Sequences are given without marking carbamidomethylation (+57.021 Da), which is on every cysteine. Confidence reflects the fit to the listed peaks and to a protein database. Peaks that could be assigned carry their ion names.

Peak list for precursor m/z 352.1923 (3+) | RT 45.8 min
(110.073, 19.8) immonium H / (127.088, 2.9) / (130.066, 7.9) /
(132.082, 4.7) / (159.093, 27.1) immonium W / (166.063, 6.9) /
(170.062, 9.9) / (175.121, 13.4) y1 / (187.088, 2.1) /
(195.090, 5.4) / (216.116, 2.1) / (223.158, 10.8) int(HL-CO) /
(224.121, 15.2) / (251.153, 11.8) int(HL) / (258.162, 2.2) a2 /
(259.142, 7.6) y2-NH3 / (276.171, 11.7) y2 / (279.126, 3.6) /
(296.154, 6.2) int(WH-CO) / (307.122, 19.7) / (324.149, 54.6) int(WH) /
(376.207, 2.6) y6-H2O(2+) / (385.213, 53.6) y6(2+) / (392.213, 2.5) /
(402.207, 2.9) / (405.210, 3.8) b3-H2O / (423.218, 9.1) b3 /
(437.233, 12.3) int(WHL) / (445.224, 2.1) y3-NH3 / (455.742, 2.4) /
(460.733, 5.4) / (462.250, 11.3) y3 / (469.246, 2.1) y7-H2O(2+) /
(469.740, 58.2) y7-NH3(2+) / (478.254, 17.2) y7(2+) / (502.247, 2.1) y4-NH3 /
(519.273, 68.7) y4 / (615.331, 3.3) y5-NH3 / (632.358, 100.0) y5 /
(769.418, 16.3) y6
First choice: VWHLGWTR
Conf.: confident
PTMs: none | Share of listed intensity explained: 85% | Bonds covered: 7 of 7 | From protein: Interferon-induced helicase C domain-containing protein 1 (IFIH1, Q9BYX4) | Protein positions: 70-77 | Order not shown by the fragments: none

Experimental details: The sample originates from Homo sapiens. Fragmentation: HCD.